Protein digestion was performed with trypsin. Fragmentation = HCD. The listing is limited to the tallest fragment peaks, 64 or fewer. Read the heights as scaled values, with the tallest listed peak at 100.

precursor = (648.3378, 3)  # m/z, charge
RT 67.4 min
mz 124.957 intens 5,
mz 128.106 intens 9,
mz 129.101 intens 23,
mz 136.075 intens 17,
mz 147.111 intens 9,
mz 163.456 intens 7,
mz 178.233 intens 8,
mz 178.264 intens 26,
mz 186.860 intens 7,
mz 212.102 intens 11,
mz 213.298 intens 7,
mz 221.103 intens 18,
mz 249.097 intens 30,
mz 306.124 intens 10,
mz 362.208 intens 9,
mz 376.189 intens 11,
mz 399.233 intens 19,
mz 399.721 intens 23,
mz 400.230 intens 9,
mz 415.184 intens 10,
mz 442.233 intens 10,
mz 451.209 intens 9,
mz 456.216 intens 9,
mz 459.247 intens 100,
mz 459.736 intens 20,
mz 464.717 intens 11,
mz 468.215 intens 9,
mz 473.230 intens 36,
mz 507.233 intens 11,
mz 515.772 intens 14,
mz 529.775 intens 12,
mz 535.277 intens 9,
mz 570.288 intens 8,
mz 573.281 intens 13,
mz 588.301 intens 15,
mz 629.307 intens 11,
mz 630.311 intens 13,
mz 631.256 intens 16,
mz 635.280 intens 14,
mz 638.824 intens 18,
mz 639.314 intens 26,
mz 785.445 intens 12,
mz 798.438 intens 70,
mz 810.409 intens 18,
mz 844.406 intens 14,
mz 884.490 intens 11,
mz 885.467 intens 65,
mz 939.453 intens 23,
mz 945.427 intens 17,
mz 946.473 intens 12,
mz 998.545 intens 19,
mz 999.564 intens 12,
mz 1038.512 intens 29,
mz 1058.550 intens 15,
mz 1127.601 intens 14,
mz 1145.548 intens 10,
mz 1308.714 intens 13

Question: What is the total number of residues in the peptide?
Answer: The peptide is 18 residues long.

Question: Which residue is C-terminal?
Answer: K = lysine.

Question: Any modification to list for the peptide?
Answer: Yes (cyclisation to pyroglutamate on the N-terminus).

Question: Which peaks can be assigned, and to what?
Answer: 147.111: y(1) +K | 362.208: y(3) +NT | 459.247: y(4) +P | 588.301: y(5) +E | 798.438: y(7) +PI | 399.721: y(7)(2+) | 885.467: y(8) +S | 998.545: y(9) +L | 1308.714: y(12) +PNV | 249.097: b(2) +[Gln->pyro-Glu]-QH | 306.124: b(3) +G | 635.280: b(6) +SNK | 473.230: b(9)(2+) +PNV | 1058.550: b(10) +L | 529.775: b(10)(2+) | 1145.548: b(11) +S | 573.281: b(11)(2+) | 129.101: y(1)-H2O | 442.233: y(4)-NH3 | 570.288: y(5)-H2O | 415.184: b(8)-NH3(2+) | 464.717: b(9)-NH3(2+) | 221.103: a(2) | 212.102: int. PN

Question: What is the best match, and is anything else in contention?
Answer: [Gln->pyro-Glu]-QHGSNKPNVLSPIEPNTK (near certain, 99%)

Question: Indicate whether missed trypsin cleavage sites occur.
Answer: None.

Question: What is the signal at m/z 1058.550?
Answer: The ion at m/z 1058.550 is b(10), corresponding to the first 10 residues (QHGSNKPNVL), charge 1+.

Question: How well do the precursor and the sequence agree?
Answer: Against the calculated m/z of 648.3376, the error is +0.4 ppm.